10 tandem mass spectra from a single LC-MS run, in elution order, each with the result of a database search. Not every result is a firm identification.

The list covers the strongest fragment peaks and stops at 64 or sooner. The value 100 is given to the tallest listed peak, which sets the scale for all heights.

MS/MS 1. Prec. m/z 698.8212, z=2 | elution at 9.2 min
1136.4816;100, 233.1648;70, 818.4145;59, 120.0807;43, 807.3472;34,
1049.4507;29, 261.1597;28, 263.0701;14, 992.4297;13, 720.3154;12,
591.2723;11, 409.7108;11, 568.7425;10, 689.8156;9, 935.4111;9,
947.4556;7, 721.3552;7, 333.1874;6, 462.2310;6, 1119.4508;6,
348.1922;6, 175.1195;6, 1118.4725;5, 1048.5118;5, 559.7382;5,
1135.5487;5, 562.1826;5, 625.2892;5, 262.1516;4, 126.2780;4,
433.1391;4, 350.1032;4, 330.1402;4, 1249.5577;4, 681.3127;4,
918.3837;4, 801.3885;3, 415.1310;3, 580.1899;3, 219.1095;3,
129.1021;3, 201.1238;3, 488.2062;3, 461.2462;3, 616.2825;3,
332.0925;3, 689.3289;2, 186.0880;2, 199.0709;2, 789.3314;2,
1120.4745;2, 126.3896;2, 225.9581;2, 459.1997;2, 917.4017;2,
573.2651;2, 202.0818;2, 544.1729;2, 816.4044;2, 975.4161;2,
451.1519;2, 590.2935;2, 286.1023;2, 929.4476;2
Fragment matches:
ion	m/z
y1	175.12
y2	262.15
y3	333.19
y5	591.27
y6	720.32
y7	807.35
y9	992.43
y10	1049.45
y11	1136.48
y11 2+	568.74
y12	1249.56
y12 2+	625.29
b2	261.16
b3	348.19
b5	462.23
b6	590.29
b9	935.41
y8-H2O 2+	459.20
y9-NH3 2+	488.21
y11-NH3	1119.45
y11-H2O 2+	559.74
y12-H2O 2+	616.28
b6-NH3	573.27
b9-H2O	917.40
b9-NH3	918.38
b11-NH3	1118.47
a2	233.16
precursor-H2O 2+	689.82
int. GQ	186.09
int. LS	201.12
int. SGG	202.08
int. SGGQ	330.14
immonium F	120.08
Possible peptides: {"FLSGGQSEEEASR": "99%"}
Calculated mass: 1395.6266 Da
Termini: one end was not made by the enzyme

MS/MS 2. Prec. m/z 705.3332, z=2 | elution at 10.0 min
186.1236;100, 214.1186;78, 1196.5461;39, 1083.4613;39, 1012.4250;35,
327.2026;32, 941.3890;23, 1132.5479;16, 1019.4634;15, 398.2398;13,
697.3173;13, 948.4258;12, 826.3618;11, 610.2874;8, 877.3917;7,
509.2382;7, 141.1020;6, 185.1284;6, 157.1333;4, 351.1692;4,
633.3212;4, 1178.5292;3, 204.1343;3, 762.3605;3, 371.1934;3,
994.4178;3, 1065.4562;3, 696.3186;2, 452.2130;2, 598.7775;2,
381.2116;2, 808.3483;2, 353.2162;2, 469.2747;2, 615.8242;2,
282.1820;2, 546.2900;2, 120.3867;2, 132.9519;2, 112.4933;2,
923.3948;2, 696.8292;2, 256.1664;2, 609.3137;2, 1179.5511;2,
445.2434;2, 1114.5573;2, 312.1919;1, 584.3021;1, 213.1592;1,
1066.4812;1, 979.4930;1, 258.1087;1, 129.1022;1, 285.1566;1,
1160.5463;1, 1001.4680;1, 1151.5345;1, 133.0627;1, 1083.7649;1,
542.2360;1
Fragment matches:
ion	m/z
y2	204.13
y3	351.17
y4	452.21
y5	509.24
y6	610.29
y7	697.32
y8	826.36
y9	941.39
y10	1012.43
y11	1083.46
y11 2+	542.24
y12	1196.55
y12 2+	598.78
b2	214.12
b3	327.20
b4	398.24
b5	469.27
b6	584.30
y1-H2O	129.10
y5-CH4SO	445.24
y6-CH4SO	546.29
y7-CH4SO	633.32
y8-CH4SO	762.36
y8-H2O	808.35
y9-CH4SO	877.39
y10-CH4SO	948.43
y10-H2O	994.42
y11-CH4SO	1019.46
y11-H2O	1065.46
y12-CH4SO	1132.55
y12-H2O	1178.53
a2	186.12
int. LA-CO	157.13
int. LA	185.13
int. VL	213.16
int. LAA	256.17
int. AAD	258.11
int. LAAD	371.19
Possible peptides: {"[Carbamidomethyl]-GVLAADESTGTM[Oxidation]GK": "55%"}

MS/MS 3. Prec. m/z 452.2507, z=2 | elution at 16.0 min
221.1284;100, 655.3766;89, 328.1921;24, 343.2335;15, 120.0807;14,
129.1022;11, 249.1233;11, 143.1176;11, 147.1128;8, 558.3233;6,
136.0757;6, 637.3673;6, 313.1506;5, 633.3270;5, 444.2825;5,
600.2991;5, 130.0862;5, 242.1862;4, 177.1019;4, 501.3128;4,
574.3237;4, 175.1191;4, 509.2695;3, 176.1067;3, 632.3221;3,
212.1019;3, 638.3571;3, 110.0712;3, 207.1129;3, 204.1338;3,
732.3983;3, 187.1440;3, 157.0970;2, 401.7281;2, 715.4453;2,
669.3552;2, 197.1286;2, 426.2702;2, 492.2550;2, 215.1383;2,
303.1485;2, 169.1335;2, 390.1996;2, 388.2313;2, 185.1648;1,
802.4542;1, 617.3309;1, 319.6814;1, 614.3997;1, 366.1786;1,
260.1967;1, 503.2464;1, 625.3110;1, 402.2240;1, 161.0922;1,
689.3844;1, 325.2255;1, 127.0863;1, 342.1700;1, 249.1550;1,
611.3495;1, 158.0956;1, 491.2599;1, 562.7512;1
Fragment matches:
ion	m/z
y1	147.11
y3	343.23
y4	444.28
y5	558.32
y6	655.38
y6 2+	328.19
y7 2+	401.73
b2	249.12
y1-H2O	129.10
y1-NH3	130.09
y3-H2O	325.23
y4-H2O	426.27
y6-H2O	637.37
y6-NH3	638.36
y6-NH3 2+	319.68
a2	221.13
int. PV-CO	169.13
int. PV	197.13
int. PN	212.10
int. PNT	313.15
int. PNTPV	509.27
immonium F	120.08
Possible peptides: {"TFPNTPVK": "99%"}
Calculated mass: 902.4862 Da
Termini: one end was not made by the enzyme

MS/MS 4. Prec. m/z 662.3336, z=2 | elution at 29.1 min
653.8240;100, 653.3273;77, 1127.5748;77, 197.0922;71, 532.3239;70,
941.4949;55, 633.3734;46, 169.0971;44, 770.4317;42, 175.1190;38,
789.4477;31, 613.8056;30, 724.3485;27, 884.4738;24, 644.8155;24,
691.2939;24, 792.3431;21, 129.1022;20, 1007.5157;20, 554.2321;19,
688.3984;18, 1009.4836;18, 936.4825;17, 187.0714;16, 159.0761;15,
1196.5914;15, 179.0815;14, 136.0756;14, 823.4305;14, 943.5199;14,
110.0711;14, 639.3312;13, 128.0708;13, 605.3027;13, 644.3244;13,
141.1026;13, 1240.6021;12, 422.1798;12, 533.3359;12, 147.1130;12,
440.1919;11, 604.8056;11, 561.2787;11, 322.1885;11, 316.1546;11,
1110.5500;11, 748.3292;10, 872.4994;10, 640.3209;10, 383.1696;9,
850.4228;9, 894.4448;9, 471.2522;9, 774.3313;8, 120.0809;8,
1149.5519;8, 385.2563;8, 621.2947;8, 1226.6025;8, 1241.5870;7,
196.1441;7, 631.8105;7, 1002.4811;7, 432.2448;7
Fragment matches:
ion	m/z
y1	175.12
y6	688.40
y7	789.45
y8	936.48
y9	1007.52
y9-CH4SO	943.52
precursor-NH3 2+	653.33
precursor-NH3 2+ isotope	653.82
Possible peptides: {"SDIAM[Oxidation]TGEITLR with an M+1 precursor": "80%"}

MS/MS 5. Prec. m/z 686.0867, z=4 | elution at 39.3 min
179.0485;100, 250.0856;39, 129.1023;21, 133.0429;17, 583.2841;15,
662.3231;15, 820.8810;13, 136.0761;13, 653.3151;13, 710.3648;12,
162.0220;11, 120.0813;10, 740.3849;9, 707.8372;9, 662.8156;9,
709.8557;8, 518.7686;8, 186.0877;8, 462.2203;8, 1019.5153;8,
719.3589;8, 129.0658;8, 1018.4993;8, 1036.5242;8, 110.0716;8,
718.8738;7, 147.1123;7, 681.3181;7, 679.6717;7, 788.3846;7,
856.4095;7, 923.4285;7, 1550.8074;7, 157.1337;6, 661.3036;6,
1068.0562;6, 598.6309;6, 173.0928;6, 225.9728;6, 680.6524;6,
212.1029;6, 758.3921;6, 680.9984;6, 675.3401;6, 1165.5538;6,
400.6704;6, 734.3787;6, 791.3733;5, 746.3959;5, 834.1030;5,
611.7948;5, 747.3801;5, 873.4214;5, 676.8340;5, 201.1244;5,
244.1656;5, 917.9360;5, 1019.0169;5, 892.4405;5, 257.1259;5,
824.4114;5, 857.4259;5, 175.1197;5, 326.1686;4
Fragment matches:
ion	m/z
y1	179.05
y2	250.09
y12 2+	653.32
y13 2+	709.86
b6	661.30
b8	923.43
b8 2+	462.22
b9	1036.52
b9 2+	518.77
b10	1165.55
b10 2+	583.28
b11 2+	611.79
b12 2+	662.32
b13 2+	718.87
b18 2+	1018.50
b19 2+	1068.06
a2	157.13
a3	244.17
int. AG	129.07
int. TA	173.09
int. GQ	186.09
int. LS	201.12
int. PN	212.10
int. AGQ	257.13
immonium H	110.07
immonium C(cam)	133.04
immonium Y	136.08
Possible peptides: {"ALSDHHVYLEGTLLKPNM[Oxidation]VTAGQAC[Carbamidomethyl]": "85%"}
Calculated mass: 2740.3313 Da
Termini: one end was not made by the enzyme

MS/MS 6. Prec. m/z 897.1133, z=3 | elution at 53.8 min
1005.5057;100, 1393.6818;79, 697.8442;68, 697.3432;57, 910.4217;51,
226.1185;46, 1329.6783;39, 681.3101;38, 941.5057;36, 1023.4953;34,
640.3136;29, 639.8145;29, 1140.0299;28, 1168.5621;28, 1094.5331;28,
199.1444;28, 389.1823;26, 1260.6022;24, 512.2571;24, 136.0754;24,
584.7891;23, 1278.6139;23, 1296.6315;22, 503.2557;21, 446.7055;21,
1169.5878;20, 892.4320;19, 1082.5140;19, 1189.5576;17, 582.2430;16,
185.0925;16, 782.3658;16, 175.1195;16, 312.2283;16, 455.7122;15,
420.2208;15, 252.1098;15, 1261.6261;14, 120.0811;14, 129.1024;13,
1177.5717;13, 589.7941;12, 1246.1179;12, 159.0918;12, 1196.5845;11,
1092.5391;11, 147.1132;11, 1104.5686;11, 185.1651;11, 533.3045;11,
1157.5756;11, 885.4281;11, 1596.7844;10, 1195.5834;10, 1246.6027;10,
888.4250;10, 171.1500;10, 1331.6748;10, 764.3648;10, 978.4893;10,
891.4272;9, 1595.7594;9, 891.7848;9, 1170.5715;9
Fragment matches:
ion	m/z
y1	175.12
y4	420.22
y5	533.30
y9	1005.51
y9 2+	503.26
y10	1168.56
y10 2+	584.79
y14	1595.76
b2	252.11
b5	582.24
b6	681.31
b7	782.37
b8	910.42
b8 2+	455.71
b9	1023.50
b9 2+	512.26
b10	1094.53
b11	1195.58
b12	1296.63
b13	1393.68
b13 2+	697.34
b16 2+	891.43
y9-CH4SO	941.51
y10-CH4SO	1104.57
y12-CH4SO	1329.68
b8-H2O 2+	446.71
b11-H2O	1177.57
b11-NH3 2+	589.79
b12-H2O	1278.61
b12-H2O 2+	639.81
b12-NH3 2+	640.31
b21-NH3 2+	1170.57
int. PQ	226.12
int. PQY	389.18
immonium Y	136.08
immonium W	159.09
b13 2+ isotope	697.84
b11 isotope	1196.58
Possible peptides: {"[Carbamidomethyl]-GHSGWVTQIATTPQYPDM[Oxidation]ILSASR": "30%", "GH[Carbamidomethyl]SGWVTQIATTPQYPDM[Oxidation]ILSASR": "10%"}
The doubt is over which residue is modified.

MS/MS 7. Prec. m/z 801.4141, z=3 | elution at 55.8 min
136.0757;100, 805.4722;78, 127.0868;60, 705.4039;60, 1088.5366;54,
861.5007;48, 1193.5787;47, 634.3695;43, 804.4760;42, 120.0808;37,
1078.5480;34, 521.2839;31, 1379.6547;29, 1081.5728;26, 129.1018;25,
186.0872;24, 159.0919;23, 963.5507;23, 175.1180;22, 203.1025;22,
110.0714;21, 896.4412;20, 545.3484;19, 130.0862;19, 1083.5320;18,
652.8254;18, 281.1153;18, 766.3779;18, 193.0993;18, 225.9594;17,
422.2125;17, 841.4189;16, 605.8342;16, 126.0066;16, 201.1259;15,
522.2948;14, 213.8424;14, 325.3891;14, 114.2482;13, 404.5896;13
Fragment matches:
ion	m/z
y4	545.35
y6	805.47
y9	1078.55
y10	1193.58
b4	422.21
b5	521.28
b6	634.37
b7	705.40
b8	804.48
b9	861.50
b11	1081.57
y1-H2O	129.10
y1-NH3	130.09
int. GQ	186.09
immonium H	110.07
immonium Y	136.08
immonium W	159.09
Possible peptides: {"VNHAVLAVGYGQDN[Deamidated]GTPYWIVK": "90%"}
Calculated mass: 2401.2066 Da

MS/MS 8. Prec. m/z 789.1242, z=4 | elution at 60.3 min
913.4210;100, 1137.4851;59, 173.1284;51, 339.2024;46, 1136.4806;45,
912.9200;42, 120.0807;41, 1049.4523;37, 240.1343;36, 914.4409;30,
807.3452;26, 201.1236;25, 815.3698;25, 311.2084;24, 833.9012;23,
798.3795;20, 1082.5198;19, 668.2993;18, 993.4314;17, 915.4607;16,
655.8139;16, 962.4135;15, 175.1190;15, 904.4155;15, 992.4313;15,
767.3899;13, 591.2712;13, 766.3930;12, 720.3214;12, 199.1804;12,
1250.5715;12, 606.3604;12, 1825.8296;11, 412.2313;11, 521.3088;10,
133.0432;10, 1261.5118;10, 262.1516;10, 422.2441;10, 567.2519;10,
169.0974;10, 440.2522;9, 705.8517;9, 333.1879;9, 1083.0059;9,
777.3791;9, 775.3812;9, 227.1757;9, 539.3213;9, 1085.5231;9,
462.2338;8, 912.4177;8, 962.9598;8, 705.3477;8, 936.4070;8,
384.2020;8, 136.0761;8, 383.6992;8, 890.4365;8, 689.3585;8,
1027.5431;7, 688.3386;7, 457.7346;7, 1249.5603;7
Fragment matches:
ion	m/z
y1	175.12
y4	567.25
y5	668.30
y6	815.37
y7	962.41
y10	1261.51
b2	227.18
b9	1085.52
b11 2+	655.81
b12 2+	705.35
b14 2+	798.38
b15 2+	833.90
b16 2+	890.44
y16-H2O 2+	913.42
a2	199.18
immonium F	120.08
immonium Y	136.08
b12 2+ isotope	705.85
Possible peptides: {"LLEM[Dioxidation]NLMHAPQVADAILGNQM[Oxidation]FTNYDR": "45%", "LLEMNLM[Dioxidation]HAPQVADAILGNQM[Oxidation]FTNYDR": "40%"}
The doubt is over which residue is modified.

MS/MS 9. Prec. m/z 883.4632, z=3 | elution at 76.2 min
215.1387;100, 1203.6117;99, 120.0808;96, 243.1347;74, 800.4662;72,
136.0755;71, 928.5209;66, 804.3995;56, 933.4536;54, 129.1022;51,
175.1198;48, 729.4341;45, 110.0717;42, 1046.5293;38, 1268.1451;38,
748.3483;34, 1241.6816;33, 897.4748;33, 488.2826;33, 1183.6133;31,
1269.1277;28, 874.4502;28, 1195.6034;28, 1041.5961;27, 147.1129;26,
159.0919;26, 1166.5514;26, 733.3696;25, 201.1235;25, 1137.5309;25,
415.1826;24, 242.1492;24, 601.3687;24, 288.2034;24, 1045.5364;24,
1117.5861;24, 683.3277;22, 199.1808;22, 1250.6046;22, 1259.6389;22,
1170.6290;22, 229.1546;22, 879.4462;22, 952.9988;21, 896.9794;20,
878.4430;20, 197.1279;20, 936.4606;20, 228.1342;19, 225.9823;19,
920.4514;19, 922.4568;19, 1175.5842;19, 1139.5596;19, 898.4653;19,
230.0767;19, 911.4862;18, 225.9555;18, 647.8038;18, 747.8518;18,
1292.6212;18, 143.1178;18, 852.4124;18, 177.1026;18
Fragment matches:
ion	m/z
y1	175.12
y2	288.20
y4	488.28
y5	601.37
y6	729.43
y7	800.47
y8	928.52
y9	1041.60
y10	1170.63
y11	1241.68
y16 2+	953.00
y19 2+	1117.59
y21 2+	1203.61
y22 2+	1268.15
b2	243.13
b4	415.18
b10	1166.55
b11 2+	647.80
y8-NH3	911.49
y22-NH3 2+	1259.64
b15-NH3 2+	852.41
a2	215.14
int. VT	201.12
int. QI	242.15
immonium H	110.07
Possible peptides: {"IEGDVTEIH[Carbamidomethyl]DQIAELQAQIAELR": "30%"}

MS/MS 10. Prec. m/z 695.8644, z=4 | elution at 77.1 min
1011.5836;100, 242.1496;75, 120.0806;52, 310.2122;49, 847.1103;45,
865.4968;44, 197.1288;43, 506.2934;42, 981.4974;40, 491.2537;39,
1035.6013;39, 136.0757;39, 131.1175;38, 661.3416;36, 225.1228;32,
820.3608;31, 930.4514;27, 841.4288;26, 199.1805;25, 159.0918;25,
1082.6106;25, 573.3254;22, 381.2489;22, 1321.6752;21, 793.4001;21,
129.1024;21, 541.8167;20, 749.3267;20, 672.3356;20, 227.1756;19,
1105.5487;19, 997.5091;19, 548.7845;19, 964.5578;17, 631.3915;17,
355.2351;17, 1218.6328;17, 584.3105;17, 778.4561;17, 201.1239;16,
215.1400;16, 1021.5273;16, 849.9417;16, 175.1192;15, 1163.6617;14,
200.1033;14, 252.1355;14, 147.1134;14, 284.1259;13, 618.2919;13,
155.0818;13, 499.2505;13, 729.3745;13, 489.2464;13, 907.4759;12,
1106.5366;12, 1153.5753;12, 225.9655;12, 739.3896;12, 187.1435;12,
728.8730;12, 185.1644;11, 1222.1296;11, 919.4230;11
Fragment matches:
ion	m/z
y1	147.11
y8	981.50
y8 2+	491.25
y10	1153.58
y12	1321.68
y12 2+	661.34
y14 2+	793.40
y15 2+	849.94
y18 2+	1021.53
y23 3+	847.11
b2	242.15
b7	739.39
y1-H2O	129.10
y15-NH3 2+	841.43
b2-NH3	225.12
int. PGE	284.13
Possible peptides: {"IQPGETLTEILEIPATAPQELEHTK + a sodium ion in place of a proton (+21.982 Da) (site open)": "40%"}

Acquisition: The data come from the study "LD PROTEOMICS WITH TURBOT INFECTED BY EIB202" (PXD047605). The sample was obtained from Scophthalmus maximus. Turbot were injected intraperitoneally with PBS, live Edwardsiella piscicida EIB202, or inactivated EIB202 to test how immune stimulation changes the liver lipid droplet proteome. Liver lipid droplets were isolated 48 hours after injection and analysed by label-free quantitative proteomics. Sample conditions: material: liver lipid droplets; time: 48 hours post-injection; treatment: PBS injection (control). Protein cleavage by trypsin. Fragmentation was carried out by HCD, with Q Exactive HF as the instrument.